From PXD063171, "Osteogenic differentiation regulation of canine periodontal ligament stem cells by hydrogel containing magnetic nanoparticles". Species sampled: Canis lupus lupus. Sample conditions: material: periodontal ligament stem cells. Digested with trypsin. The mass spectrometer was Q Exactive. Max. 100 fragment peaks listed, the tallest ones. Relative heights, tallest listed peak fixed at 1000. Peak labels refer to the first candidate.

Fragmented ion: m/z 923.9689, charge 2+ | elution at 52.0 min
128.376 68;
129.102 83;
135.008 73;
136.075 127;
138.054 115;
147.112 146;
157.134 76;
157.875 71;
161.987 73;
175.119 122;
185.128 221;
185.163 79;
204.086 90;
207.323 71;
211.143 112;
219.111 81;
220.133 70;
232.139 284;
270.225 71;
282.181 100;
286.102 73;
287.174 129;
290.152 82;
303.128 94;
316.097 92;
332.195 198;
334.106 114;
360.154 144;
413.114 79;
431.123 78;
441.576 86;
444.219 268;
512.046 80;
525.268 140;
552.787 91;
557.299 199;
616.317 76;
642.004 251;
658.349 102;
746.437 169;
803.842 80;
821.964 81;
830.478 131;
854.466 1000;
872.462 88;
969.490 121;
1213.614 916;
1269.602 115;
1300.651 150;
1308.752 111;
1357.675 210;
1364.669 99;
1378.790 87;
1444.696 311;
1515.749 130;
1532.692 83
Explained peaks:
175.12 y1 +R
232.14 y2 +G
444.22 y4 +PN(deam)
557.30 y5 +L
658.35 y6 +T
854.47 y8 +PV
969.49 y9 +D
1213.61 y11 +PF
1300.65 y12 +S
1357.68 y13 +G
1444.70 y14 +S
1515.75 y15 +A
185.13 b2 +AI
332.20 b3 +F
616.32 b7-H2O
157.13 a2
211.14 int LP
219.11 int FA
303.13 int ASGS
360.15 int PFD
Rank 1: AIFASGSPFDPVTLPN(deam)GR (confidence 0.98)
Theoretical neutral mass: 1845.9261 Da; Precursor error: -1.6 ppm; Residues whose order the peaks leave open: A1-I2, P8-F9, P11-V12, P15-N16